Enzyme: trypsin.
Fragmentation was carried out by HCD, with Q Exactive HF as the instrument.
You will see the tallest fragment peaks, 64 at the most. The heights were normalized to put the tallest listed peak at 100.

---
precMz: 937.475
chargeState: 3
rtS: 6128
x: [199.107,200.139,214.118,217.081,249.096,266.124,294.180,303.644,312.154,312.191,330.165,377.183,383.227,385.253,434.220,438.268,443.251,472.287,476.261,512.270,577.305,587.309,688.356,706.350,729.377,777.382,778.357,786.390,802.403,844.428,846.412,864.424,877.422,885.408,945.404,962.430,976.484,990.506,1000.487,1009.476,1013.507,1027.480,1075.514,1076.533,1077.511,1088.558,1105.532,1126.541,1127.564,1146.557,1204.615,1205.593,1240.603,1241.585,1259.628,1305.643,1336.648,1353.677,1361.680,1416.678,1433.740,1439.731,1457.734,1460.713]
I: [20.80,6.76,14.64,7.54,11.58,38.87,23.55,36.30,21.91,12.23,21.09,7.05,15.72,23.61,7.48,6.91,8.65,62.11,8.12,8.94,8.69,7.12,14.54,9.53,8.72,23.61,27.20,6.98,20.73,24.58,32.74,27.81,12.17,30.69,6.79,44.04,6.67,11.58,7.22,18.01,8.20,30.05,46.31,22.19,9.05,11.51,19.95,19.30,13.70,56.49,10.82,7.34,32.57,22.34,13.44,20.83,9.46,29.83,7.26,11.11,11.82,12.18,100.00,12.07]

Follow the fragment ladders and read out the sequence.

Precursor: m/z 937.475; charge: 3+; neutral mass: 2809.403 Da.

Take water plus a proton (19.018) as the start and read the y series from the C-terminus:
y? 385.253: +366.235 = a gap, left open
y? 472.287: +87.034 = S
y? 587.309: +115.022 = D
y? 688.356: +101.047 = T
y? 802.403: +114.047 = N
y? 962.430: +160.027 = C(+57.02)
y? 1075.514: +113.084 = L/I
y? 1146.557: +71.043 = A
y? 1259.628: +113.071 = L/I
y? 1457.734: +198.106 = a gap (could be P + T, in either order)
Subtracting the last y ion from MH+: 1352.68 = a gap, left open

Reading the b ions from the N-terminus, with a proton (1.007) as the start:
b2 266.124: +265.117 = a gap (could be H + Q, in either order)
b4 476.261: +210.137 = a gap (could be L/I + P, in either order)
b5 577.305: +101.044 = T
b6 706.350: +129.045 = E
b7 777.382: +71.032 = A
b8 864.424: +87.042 = S
b9 1027.480: +163.056 = Y
b10 1126.541: +99.061 = V
b11 1240.603: +114.062 = N
b12 1353.677: +113.074 = L/I

These steps get as far as [265.117 Da][210.137 Da]TEASYVNL[198.106 Da]LALC(+57.02)NTDS[366.235 Da], leaving the gaps open. Read L as L or I.

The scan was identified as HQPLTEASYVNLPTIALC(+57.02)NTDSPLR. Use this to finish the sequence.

265.117 Da is HQ, whose residues add up to 265.117.
210.137 Da is PL, whose residues add up to 210.137.
198.106 Da is PT, whose residues add up to 198.100.
366.235 Da is PLR, whose residues add up to 366.238.
The whole peptide comes to 2809.407 Da, against 2809.403 measured.

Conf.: 99%
Peak assignments: internal PT 199.107 | internal VN 214.118 | internal TD 217.081 | b2-17 249.096 | b2 266.124 | internal PLT-18 294.180 | internal PLT 312.191 | internal YVN 377.183 | internal PTIA 383.227 | y3 385.253 | y4 472.287 | b4 476.261 | internal PLTEA 512.270 | b5 577.305 | y5 587.309 | y6 688.356 | b6 706.350 | y13(2+) 729.377 | b7 777.382 | y7 802.403 | b8-18 846.412 | b8 864.424 | y8-17 945.404 | y8 962.430 | b9-18 1009.476 | b9 1027.480 | y9 1075.514 | b10 1126.541 | y10 1146.557 | b11 1240.603 | y11 1259.628 | b12-17 1336.648 | b12 1353.677 | y13-18 1439.731 | y13 1457.734